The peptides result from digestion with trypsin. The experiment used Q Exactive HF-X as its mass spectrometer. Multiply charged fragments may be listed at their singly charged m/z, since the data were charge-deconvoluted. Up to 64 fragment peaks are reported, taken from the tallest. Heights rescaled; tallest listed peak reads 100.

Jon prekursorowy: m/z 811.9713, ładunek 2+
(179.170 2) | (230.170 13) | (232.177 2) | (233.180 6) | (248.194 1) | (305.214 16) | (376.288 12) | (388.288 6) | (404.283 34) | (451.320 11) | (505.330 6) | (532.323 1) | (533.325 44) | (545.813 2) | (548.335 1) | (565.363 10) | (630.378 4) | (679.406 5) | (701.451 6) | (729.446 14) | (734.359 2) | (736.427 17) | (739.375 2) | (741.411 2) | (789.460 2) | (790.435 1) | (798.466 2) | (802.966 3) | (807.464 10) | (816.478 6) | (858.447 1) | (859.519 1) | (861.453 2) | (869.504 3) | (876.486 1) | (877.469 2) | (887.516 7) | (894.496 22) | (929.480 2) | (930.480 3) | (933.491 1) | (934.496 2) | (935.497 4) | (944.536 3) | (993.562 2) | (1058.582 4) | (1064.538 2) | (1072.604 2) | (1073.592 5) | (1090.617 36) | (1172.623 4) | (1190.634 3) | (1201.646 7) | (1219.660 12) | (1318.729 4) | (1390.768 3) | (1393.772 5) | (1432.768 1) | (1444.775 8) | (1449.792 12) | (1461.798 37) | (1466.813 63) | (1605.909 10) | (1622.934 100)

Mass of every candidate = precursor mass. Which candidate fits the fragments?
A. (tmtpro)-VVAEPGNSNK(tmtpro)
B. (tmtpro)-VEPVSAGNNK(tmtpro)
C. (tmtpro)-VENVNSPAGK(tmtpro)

B, which is (tmtpro)-VEPVSAGNNK(tmtpro). How many b and y ions does each candidate match? 6 for A, 19 for B and 7 for C.

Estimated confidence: 99%
Annotation:
| m/z | ion |
|---|---|
| 305.21 | cleaved tag |
| 376.29 | a1 |
| 404.28 | b1 |
| 451.32 | y1 |
| 505.33 | a2 |
| 533.33 | b2 |
| 545.81 | y8(2+) |
| 548.34 | y2-NH3 |
| 565.36 | y2 |
| 630.38 | b3 |
| 679.41 | y3 |
| 701.45 | a4 |
| 729.45 | b4 |
| 736.43 | y4 |
| 790.44 | y5-NH3 |
| 798.47 | b5-H2O |
| 802.97 | precursor-H2O(2+) |
| 807.46 | y5 |
| 816.48 | b5 |
| 859.52 | a6 |
| 869.50 | b6-H2O |
| 876.49 | y6-H2O |
| 877.47 | y6-NH3 |
| 887.52 | b6 |
| 894.50 | y6 |
| 944.54 | b7 |
| 993.56 | y7 |
| 1058.58 | b8 |
| 1072.60 | y8-H2O |
| 1073.59 | y8-NH3 |
| 1090.62 | y8 |
| 1172.62 | b9 |
| 1201.65 | y9-H2O |
| 1219.66 | y9 |
| 1622.93 | precursor |